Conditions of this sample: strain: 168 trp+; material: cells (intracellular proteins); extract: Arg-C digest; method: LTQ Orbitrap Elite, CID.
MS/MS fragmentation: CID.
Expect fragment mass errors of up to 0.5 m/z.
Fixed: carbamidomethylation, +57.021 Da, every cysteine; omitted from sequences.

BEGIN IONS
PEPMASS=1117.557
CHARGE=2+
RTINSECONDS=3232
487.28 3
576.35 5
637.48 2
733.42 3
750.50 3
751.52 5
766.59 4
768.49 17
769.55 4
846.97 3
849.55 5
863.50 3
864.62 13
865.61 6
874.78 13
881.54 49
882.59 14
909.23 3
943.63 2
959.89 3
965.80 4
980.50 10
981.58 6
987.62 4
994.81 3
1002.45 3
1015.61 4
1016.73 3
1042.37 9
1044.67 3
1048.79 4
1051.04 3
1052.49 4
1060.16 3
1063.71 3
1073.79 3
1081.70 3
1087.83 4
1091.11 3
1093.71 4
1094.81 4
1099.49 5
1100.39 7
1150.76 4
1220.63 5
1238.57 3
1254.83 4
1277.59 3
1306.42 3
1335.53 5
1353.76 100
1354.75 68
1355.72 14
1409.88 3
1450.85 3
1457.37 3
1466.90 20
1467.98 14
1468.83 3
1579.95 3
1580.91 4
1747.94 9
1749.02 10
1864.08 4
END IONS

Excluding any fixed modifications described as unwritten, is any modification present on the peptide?
The answer is no.

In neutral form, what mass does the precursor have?
Taking the proton mass 1.00728 off the m/z and then multiplying by 2 gives 2233.099 Da.

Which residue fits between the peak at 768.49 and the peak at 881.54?
Here the gap is 113.05, a match for leucine or isoleucine (L/I) with its residue mass of 113.08.

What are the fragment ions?
y8 = 849.55, y9 = 980.50, y10 = 1093.71, y12 = 1353.76, y13 = 1466.90, y14 = 1579.95, y16 = 1747.94, y16^2 = 874.78, b5 = 487.28, b8 = 768.49, b9 = 881.54, b12 = 1254.83, y11-H2O = 1238.57, b7-H2O = 637.48, b8-H2O = 750.50, b8-NH3 = 751.52, b9-H2O = 863.50, b9-NH3 = 864.62, b20-H2O^2 = 1042.37, b8 M+1 = 769.55, b9-NH3 M+1 = 865.61, b9 M+1 = 882.59, y9 M+1 = 981.58, y12 M+1 = 1354.75, y13 M+1 = 1467.98, y14 M+1 = 1580.91, y16 M+1 = 1749.02

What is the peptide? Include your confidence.
  SGNIDPALIPYIMEKTGQTAD (prob. 99%)

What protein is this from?
Acetate kinase (ackA, P37877), residues 240 to 260.

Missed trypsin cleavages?
n = 1; after K15.